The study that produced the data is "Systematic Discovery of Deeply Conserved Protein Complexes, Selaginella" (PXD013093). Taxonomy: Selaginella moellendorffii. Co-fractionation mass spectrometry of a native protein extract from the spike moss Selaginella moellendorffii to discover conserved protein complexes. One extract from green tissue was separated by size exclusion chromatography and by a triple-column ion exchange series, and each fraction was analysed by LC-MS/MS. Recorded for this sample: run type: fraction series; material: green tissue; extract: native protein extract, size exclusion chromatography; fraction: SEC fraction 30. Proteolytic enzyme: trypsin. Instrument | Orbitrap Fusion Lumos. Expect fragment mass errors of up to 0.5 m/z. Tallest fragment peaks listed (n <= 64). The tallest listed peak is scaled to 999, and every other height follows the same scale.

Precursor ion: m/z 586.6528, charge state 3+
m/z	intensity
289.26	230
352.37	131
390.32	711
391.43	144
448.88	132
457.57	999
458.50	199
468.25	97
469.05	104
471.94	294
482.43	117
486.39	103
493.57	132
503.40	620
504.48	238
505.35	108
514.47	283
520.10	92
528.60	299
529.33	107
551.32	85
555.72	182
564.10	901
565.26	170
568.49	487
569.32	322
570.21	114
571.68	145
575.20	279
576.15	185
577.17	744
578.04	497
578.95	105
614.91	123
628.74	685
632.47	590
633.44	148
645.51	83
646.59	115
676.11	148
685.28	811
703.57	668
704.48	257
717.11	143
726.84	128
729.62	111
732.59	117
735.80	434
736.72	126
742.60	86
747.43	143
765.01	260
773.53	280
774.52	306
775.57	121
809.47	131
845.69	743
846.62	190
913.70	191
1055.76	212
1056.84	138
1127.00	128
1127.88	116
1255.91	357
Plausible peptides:
1) VLLW[Trp->Kynurenin]EEAPIAEITNR - probable, 85%
PTMs: oxidation to kynurenine on W4 | Molecular formula: C79H128N20O25 | Calculated monoisotopic mass: 1756.9360 Da | Matched intensity: 64% | Bond coverage: 11 of 14 | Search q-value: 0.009 | Neutral mass: 1756.937 Da | Residues whose order the peaks leave open: V1-L2, W4-E5, N14-R15
Interpreted peaks: 289.26: y2, 390.32: y3, 503.40: y4, 632.47: y5, 703.57: y6, 352.37: y6 2+, 913.70: y8, 457.57: y8 2+, 717.11: y12 2+, 773.53: y13 2+, 645.51: b5, 774.52: b6, 845.69: b7, 471.94: b8 2+, 1055.76: b9, 528.60: b9 2+, 564.10: b10 2+, 1255.91: b11, 628.74: b11 2+, 685.28: b12 2+, 735.80: b13 2+, 486.39: y4-NH3, 676.11: b12-H2O 2+, 391.43: y3 13C, 504.48: y4 13C, 633.44: y5 13C, 704.48: y6 13C, 775.57: b6 13C, 846.62: b7 13C, 1056.84: b9 13C